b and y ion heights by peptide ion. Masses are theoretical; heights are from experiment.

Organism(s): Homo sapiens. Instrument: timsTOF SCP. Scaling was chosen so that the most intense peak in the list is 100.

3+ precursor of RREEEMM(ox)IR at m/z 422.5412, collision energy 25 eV
286.151;90 <b4(2+)>
288.203;70 <y2>
350.672;100 <b5(2+)>
416.193;57 <b6(2+)>
435.238;75 <y3>
489.710;84 <b7(2+)>
546.252;74 <b8(2+)>
555.258;52 <y8(2+)>
566.279;59 <y4>
695.321;62 <y5>
700.337;41 <b5>
824.364;22 <y6>

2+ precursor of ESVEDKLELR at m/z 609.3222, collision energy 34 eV
316.150;52 <b3>
417.246;35 <y3>
530.330;58 <y4>
658.425;49 <y5>
773.452;100 <y6>
902.494;53 <y7>
930.441;48 <b8>
1001.563;14 <y8>
1043.526;32 <b9>

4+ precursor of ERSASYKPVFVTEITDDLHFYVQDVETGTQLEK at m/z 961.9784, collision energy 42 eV
389.239;68 <y3>
460.235;74 <b8(2+)>
509.769;83 <b9(2+)>
517.298;52 <y4>
583.304;100 <b10(2+)>
618.346;29 <y5>
675.367;48 <y6>
694.315;37 <b6>
747.883;67 <b13(2+)>
755.375;89 <y13(2+)>
776.415;16 <y7>
804.425;50 <b14(2+)>
822.410;47 <b7>
897.439;47 <y15(2+)>
905.457;25 <y8>
912.462;59 <b16(2+)>
969.976;50 <b17(2+)>
1004.526;45 <y9>
1018.532;52 <b9>
1026.518;87 <b18(2+)>
1119.532;82 <y19(2+)>
1119.553;51 <y10>

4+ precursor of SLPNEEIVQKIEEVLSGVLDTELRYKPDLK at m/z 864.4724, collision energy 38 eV
472.277;68 <y4>
690.872;66 <b12(2+)>
755.393;100 <b13(2+)>
804.928;96 <b14(2+)>
823.959;74 <y14(2+)>
867.475;100 <y15(2+)>
882.457;74 <b8>
924.017;67 <y16(2+)>
933.496;66 <b17(2+)>

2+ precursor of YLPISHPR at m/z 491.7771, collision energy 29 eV
272.172;49 <y2>
409.231;69 <y3>
496.263;100 <y4>
609.347;62 <y5>
706.399;56 <y6>
819.484;31 <y7>

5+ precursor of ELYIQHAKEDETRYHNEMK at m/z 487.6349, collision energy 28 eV
278.153;38 <y2>
407.196;21 <y3>
428.222;40 <b7(2+)>
521.239;64 <y4>
539.759;47 <y8(2+)>
604.280;77 <y9(2+)>
658.298;52 <y5>
661.793;58 <y10(2+)>
678.825;49 <b11(2+)>
726.315;60 <y11(2+)>
790.362;51 <y12(2+)>
821.361;100 <y6>
825.881;47 <y13(2+)>
894.410;67 <y14(2+)>

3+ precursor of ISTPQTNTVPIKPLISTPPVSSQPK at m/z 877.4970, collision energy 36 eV
244.166;13 <y2>
302.171;49 <b3>
372.224;66 <y3>
420.235;93 <y8(2+)>
459.256;74 <y4>
514.275;25 <y10(2+)>
527.282;69 <b5>
628.330;39 <b6>
675.885;85 <y13(2+)>
689.390;48 <b13(2+)>
739.932;81 <y14(2+)>
742.373;48 <b7>
742.409;67 <y7>
745.932;100 <b14(2+)>
802.475;45 <b15(2+)>
839.462;55 <y8>
843.421;64 <b8>
845.001;39 <y16(2+)>
845.991;42 <b16(2+)>
894.535;72 <y17(2+)>
896.514;47 <b17(2+)>
940.510;72 <y9>
942.489;31 <b9>
945.059;91 <y18(2+)>
993.567;41 <b19(2+)>
1027.542;50 <y10>
1052.604;44 <y20(2+)>
1140.626;7 <y11>
1152.626;23 <b11>
1165.160;86 <y22(2+)>

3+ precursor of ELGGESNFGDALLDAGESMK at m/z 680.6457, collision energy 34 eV
300.155;87 <b3>
482.244;55 <y9(2+)>
486.219;89 <b5>
551.249;88 <y5>
622.286;88 <y6>
687.294;81 <b7>
737.313;100 <y7>
850.398;61 <y8>
963.482;57 <y9>

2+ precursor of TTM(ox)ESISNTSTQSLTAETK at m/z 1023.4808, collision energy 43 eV
448.240;100 <y4>
479.181;55 <b4>
549.288;21 <y5>
566.213;72 <b5>
679.297;53 <b6>
766.329;53 <b7>
877.463;31 <y8>
978.510;39 <y9>
1166.590;16 <y11>
1367.665;34 <y13>

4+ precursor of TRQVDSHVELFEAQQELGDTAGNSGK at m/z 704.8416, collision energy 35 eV
462.231;49 <y5>
526.760;70 <b9(2+)>
533.268;11 <y6>
583.302;100 <b10(2+)>
656.836;69 <b11(2+)>
721.357;75 <b12(2+)>
749.342;30 <y8>
756.876;51 <b13(2+)>
806.364;14 <y9>
947.445;55 <y18(2+)>

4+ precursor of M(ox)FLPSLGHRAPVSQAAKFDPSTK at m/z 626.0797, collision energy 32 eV
295.111;77 <b2>
335.193;92 <y3>
408.195;61 <b3>
432.245;100 <y4>
547.272;70 <y5>
694.341;88 <y6>
822.436;46 <y7>